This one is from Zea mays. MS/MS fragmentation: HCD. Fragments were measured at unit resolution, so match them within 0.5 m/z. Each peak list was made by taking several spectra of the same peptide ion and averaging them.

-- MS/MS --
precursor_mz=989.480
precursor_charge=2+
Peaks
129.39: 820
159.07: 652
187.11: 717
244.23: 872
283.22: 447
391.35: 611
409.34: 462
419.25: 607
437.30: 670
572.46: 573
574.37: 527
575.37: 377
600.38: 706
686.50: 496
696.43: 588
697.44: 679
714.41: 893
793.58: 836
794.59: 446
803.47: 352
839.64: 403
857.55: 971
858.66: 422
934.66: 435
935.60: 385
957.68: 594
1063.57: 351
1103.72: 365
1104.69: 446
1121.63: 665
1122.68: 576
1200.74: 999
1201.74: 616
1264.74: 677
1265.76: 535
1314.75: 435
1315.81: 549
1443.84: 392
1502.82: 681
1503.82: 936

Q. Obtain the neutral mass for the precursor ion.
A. From (m/z − 1.00728) × 2 we get 1976.945 Da.

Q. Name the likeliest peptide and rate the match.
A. EGLHYNPYFPGGAIAM[Oxidation]PK
Conf.: 99%

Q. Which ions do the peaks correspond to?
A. 159.07 = a2; 187.11 = b2; 244.23 = y2; 391.35 = y3; 409.34 = a4; 419.25 = b4-18; 437.30 = b4; 600.38 = b5; 696.43 = b6-18; 714.41 = b6; 857.55 = y9; 858.66 = y9 13C; 1121.63 = b9; 1122.68 = b9 13C; 1264.74 = y12; 1265.76 = y12 13C

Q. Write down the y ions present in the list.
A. y2, y3, y9 and y12.

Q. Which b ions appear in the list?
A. b2, b4, b5, b6 and b9.